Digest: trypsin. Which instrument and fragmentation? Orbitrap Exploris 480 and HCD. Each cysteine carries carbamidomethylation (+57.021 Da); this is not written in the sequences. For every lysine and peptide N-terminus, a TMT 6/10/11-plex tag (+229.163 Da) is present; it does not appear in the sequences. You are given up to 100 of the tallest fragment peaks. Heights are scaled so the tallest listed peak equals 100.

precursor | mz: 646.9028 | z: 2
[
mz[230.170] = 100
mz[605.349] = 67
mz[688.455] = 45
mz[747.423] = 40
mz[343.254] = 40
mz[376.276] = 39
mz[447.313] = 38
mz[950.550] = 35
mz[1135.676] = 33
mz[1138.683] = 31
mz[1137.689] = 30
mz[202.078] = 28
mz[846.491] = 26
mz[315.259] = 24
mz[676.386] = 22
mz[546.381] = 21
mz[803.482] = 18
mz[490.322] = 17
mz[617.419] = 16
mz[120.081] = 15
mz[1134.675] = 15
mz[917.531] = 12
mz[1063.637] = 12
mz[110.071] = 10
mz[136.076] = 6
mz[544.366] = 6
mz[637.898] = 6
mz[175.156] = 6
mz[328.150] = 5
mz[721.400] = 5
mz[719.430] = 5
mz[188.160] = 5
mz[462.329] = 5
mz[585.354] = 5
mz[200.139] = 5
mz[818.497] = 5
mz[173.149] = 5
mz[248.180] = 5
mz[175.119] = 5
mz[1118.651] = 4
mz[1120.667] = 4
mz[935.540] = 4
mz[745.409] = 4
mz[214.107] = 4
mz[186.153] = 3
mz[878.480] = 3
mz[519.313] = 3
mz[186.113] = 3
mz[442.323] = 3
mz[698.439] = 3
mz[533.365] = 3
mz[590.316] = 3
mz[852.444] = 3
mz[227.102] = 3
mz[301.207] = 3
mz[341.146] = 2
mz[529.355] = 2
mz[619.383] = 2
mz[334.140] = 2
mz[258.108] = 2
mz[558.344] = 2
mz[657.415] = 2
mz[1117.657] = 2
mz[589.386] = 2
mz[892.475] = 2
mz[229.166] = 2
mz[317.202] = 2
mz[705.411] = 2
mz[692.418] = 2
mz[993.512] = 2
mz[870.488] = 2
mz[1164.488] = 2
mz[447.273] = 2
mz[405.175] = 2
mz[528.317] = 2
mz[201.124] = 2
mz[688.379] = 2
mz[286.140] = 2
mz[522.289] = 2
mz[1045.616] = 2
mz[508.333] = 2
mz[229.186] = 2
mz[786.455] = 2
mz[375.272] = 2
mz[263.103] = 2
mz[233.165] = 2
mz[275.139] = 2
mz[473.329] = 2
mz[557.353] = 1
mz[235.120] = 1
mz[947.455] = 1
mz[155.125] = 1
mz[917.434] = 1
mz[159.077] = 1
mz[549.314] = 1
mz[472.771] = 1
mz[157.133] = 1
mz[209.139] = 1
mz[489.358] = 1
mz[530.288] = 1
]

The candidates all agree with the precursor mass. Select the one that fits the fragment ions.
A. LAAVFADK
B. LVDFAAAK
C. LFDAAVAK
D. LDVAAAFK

Candidate C. b and y ions matched to peaks: 4 for A, 9 for B, 14 for C and 5 for D.

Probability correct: 99%
Explained peaks: y1 +K at 376.276; y2 +A at 447.313; y3 +V at 546.381; y4 +A at 617.419; y5 +A at 688.455; y6 +D at 803.482; y7 +F at 950.550; b1 +L at 343.254; b2 +F at 490.322; b3 +D at 605.349; b4 +A at 676.386; b5 +A at 747.423; b6 +V at 846.491; b7 +A at 917.531; y3-NH3 at 529.355; y6-NH3 at 786.455; a1 at 315.259; a2 at 462.329; a5 at 719.430; a6 at 818.497; parent-H2O^2 at 637.898; internal-DAA at 258.108; internal-FD at 263.103; internal-FDA at 334.140; internal-FDAA at 405.175; immonium F at 120.081; intact tag at 230.170